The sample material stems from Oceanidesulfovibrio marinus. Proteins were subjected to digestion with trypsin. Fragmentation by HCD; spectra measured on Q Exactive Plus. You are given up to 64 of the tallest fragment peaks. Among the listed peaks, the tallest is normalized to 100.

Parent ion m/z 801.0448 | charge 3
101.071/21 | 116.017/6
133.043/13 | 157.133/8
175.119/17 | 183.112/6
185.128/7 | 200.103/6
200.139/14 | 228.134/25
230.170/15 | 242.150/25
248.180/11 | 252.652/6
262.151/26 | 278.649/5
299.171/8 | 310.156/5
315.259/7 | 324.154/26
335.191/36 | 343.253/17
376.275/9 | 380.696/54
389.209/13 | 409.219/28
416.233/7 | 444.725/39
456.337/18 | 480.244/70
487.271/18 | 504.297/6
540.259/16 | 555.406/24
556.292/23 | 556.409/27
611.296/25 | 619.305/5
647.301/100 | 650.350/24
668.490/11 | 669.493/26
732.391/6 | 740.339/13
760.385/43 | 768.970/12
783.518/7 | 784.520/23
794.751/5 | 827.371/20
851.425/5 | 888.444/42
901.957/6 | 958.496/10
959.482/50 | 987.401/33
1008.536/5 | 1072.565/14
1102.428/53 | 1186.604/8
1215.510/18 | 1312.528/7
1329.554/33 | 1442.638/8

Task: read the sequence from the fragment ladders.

For precursor m/z 801.0448 and charge 3+: neutral mass 2400.113 Da.

y ladder (C-terminus first), start = water + proton (19.018):
y1 175.119: +156.101 = R
y2 262.151: +87.032 = S
y3 409.219: +147.068 = F
y4 540.259: +131.040 = M
y5 611.296: +71.037 = A
y6 740.339: +129.043 = E
y7 827.371: +87.032 = S
y8 987.401: +160.030 = C(+57.02)
y9 1102.428: +115.027 = D
y10 1215.510: +113.082 = L/I
y11 1329.554: +114.044 = N
y12 1442.638: +113.084 = L/I
Gap from the last y ion to MH+: 958.48 = a gap, left open

b ladder as read from the N-terminus, with a proton (1.007) as the base:
b 416.233: +415.226 = perhaps W, or A + D, or E + G, after taking off the terminal +229.16 (order unknown)
b 487.271: +71.038 = A
b 647.301: +160.030 = C(+57.02)
b 760.385: +113.084 = L/I
b 888.444: +128.059 = Q
b 959.482: +71.038 = A
b 1072.565: +113.083 = L/I
b 1186.604: +114.039 = N

Partial sequence: (415.226 Da)AC[+57.0215]LQALNLDC[+57.0215]SEAMFSR. Mass does not tell L from I, so L stands for either.

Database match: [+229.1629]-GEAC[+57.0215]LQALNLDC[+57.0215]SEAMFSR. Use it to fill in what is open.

415.226 Da is [+229.1629]-GE, whose residues add up to 415.227.
The peptide's calculated mass is 2400.107 Da.

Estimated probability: 99%
Interpreted peaks:
101.071	immonium Q
133.043	immonium C(cam)
157.133	internal-AL-28
175.119	y1
185.128	internal-AL
200.103	internal-QA
200.139	internal-LN-28
228.134	internal-LN
230.170	whole tag
242.150	internal-LQ
262.151	y2
299.171	internal-ALN
409.219	y3
416.233	b2
487.271	b3
540.259	y4
611.296	y5
619.305	a4
647.301	b4
732.391	a5
740.339	y6
760.385	b5
827.371	y7
888.444	b6
959.482	b7
987.401	y8
1072.565	b8
1102.428	y9
1186.604	b9
1215.510	y10
1312.528	y11-17
1329.554	y11
1442.638	y12